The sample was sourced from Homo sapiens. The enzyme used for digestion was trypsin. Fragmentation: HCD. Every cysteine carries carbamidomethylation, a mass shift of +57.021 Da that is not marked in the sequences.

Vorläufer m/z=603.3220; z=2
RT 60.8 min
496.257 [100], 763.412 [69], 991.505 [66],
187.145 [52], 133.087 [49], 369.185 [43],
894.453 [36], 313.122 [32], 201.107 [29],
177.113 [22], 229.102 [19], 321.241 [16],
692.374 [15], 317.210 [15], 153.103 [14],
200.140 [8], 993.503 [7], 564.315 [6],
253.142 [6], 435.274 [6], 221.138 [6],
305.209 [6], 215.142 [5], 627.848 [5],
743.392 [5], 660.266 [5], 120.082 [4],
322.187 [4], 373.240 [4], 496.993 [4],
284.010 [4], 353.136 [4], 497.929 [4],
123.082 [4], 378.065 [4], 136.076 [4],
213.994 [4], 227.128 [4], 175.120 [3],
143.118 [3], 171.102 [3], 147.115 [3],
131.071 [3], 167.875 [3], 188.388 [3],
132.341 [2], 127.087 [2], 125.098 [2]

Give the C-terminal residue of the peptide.
Residue: arginine (R).

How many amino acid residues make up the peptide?
Peptide length = 10 residues.

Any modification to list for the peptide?
No.

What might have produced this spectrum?
TLPMAQEIFR, high

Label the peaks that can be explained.
175.12 y1, 322.19 y2, 435.27 y3, 564.32 y4, 692.37 y5, 763.41 y6, 894.45 y7, 991.51 y8, 496.26 y8^2+, 215.14 b2, 187.15 a2, 201.11 int. PM-CO, 229.10 int. PM, 120.08 immonium F

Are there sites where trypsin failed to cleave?
The peptide contains none.